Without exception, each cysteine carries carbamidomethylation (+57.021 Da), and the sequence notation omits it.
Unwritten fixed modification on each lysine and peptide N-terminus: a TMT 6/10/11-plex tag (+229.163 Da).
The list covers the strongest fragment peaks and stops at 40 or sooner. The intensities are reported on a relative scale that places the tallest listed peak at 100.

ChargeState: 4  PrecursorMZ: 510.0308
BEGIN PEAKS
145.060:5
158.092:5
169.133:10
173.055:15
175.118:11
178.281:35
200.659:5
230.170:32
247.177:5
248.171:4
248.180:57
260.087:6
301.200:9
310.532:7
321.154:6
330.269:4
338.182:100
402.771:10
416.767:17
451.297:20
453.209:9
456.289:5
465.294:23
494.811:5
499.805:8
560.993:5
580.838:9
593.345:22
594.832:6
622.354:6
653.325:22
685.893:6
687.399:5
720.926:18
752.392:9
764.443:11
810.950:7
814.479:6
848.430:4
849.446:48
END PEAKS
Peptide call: GDSPASSKPVSIDYR (highly likely, 90%)
Modified residues: only the fixed ones
Calculated mass: 2036.0944 Da
Backbone bonds with an ion: 6 of 14
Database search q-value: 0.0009
Measured neutral mass: 2036.094 Da
Fragment assignments: y1-NH3 at 158.09, y1 at 175.12, whole tag at 230.17, y2-NH3 at 321.15, y2 at 338.18, y3 at 453.21, b8++ at 594.83, y5 at 653.33, y6 at 752.39, y7 at 849.45

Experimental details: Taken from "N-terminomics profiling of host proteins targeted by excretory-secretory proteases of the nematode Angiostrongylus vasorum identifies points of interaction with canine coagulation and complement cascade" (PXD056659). The study covers Canis lupus familiaris and Angiostrongylus vasorum. Experimental condition: material: plasma (citrate); health: healthy; tmt channels: Angiostrongylus vasorum ESP-treated and PBS control, 5 dogs each; extract: post-polymer N-terminal peptides (TAILS). Protease: trypsin. Instrument: Orbitrap Fusion Lumos; fragmentation: HCD.